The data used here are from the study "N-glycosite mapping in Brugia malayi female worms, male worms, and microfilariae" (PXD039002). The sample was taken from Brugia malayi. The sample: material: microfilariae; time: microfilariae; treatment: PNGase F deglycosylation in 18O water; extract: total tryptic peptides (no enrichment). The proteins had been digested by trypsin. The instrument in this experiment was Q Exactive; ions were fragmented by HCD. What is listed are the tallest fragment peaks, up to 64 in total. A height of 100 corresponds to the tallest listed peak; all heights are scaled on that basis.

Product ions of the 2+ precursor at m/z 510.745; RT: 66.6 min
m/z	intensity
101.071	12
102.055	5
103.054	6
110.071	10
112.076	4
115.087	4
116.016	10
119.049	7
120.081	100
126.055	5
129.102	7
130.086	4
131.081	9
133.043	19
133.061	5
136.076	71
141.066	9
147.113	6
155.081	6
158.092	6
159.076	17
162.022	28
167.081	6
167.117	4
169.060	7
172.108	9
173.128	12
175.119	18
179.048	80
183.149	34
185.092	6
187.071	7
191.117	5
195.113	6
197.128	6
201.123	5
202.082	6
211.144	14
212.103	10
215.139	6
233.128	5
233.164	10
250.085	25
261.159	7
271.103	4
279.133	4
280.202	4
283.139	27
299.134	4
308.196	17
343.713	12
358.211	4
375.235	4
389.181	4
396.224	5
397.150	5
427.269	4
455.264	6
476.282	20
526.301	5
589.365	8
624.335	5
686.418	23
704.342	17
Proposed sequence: ASASPPIFAC[+57.0215], high, 99%
PTMs: carbamidomethylation on C10
Chemical formula: C45H69N11O14S
Matched intensity: 41%
Backbone bonds with an ion: 5 of 9
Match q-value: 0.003
Source protein: Aminopeptidase ZK353.6 in chromosome III, putative (bma-lap-1, A0A0J9XW25)
Observed mass: 1019.475 Da
Peptide ends: one end was not made by the enzyme
Order not shown by the fragments: A1-S2, A3-S4, P5-I7
Peak assignments: y1 = 179.048; y2 = 250.085; y3 = 397.150; y6 = 704.342; b2 = 159.076; b7 = 624.335; b2-H2O = 141.066; b3-H2O = 212.103; b4-H2O = 299.134; a2 = 131.081; int(PPI) = 308.196; int(PIF) = 358.211; int(PPIF) = 455.264; int(PPIFA) = 526.301; imm. F = 120.081; imm. C(cam) = 133.043